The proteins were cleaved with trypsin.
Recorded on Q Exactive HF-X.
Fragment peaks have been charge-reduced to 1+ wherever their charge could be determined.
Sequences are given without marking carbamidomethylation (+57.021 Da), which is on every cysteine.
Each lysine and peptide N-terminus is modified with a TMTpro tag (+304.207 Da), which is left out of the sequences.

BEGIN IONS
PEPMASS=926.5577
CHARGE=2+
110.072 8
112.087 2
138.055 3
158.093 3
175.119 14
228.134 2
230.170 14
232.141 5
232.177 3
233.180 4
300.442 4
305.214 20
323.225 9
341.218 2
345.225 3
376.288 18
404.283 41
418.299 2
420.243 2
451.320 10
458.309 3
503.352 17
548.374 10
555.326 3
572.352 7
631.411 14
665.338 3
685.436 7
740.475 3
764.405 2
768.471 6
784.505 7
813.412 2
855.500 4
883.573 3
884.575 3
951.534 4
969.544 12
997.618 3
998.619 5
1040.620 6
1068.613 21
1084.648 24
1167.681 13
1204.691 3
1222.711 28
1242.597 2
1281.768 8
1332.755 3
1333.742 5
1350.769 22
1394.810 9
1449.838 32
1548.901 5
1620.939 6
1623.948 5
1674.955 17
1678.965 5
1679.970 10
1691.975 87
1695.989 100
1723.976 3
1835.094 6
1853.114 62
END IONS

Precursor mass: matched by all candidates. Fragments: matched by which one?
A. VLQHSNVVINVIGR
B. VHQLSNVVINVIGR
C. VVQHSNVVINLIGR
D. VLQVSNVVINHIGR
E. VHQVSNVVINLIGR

C
Counting the matched b and y ions gives 4 for A, 4 for B, 19 for C, 4 for D and 17 for E.

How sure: 99%
Peak labels: 110.072 is imm H; 112.087 is imm R-17; 158.093 is y(1)-17; 175.119 is y(1); 232.141 is y(2); 305.214 is tag ion; 341.218 is internal INL; 345.225 is y(3); 376.288 is a(1); 404.283 is b(1); 458.309 is y(4); 503.352 is b(2); 555.326 is y(5)-17; 572.352 is y(5); 631.411 is b(3); 685.436 is y(6); 740.475 is a(4); 768.471 is b(4); 784.505 is y(7); 855.500 is b(5); 883.573 is y(8); 884.575 is y(8) iso1; 951.534 is b(6)-18; 969.544 is b(6); 997.618 is y(9); 1040.620 is a(7); 1068.613 is b(7); 1084.648 is y(10); 1167.681 is b(8); 1204.691 is y(11)-17; 1394.810 is b(10)